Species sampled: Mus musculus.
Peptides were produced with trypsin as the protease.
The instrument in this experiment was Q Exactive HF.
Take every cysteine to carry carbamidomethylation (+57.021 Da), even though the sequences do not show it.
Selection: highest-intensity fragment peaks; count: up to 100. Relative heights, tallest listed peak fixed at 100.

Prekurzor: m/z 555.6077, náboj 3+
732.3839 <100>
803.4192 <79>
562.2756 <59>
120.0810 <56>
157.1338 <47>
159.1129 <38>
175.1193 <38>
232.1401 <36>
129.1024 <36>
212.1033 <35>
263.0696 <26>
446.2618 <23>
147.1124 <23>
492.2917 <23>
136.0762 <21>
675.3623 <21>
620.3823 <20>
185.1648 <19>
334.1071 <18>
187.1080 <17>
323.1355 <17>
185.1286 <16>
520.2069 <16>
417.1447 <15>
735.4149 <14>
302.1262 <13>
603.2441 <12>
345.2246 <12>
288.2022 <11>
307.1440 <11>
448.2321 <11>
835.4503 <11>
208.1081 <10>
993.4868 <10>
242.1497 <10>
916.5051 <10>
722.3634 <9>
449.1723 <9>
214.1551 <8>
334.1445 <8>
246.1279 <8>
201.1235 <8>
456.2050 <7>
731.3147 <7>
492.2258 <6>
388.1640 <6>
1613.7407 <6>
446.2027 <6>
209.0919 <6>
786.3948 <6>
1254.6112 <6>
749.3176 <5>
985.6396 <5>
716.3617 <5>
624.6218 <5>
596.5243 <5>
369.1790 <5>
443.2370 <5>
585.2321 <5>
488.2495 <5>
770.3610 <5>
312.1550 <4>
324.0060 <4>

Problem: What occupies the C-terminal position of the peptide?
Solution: R, arginine.

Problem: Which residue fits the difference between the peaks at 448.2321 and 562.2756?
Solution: The two peaks differ by 114.0435; this matches asparagine (N), residue mass 114.0429.

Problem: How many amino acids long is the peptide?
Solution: 15 residues long.

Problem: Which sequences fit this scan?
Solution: SVM(ox)DATQIAGLNCLR
Probability correct: 99%

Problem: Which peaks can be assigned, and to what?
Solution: 157.1338 -> int IA-CO | 159.1129 -> a2 | 175.1193 -> y1 | 185.1286 -> int IA | 187.1080 -> b2 | 214.1551 -> int QI-CO | 242.1497 -> int QI | 263.0696 -> int M(ox)D | 288.2022 -> y2 | 334.1071 -> int M(ox)DA | 334.1445 -> b3 | 388.1640 -> int LNC | 448.2321 -> y3 | 449.1723 -> b4 | 520.2069 -> b5 | 562.2756 -> y4 | 603.2441 -> b6-H2O | 675.3623 -> y5 | 731.3147 -> b7-H2O | 732.3839 -> y6 | 749.3176 -> b7 | 786.3948 -> y7-NH3 | 803.4192 -> y7 | 916.5051 -> y8

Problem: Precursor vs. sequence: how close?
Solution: Calculation gives m/z 555.6080, hence an error of -0.5 ppm.

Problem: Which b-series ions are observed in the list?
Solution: b2, b3, b4, b5 and b7.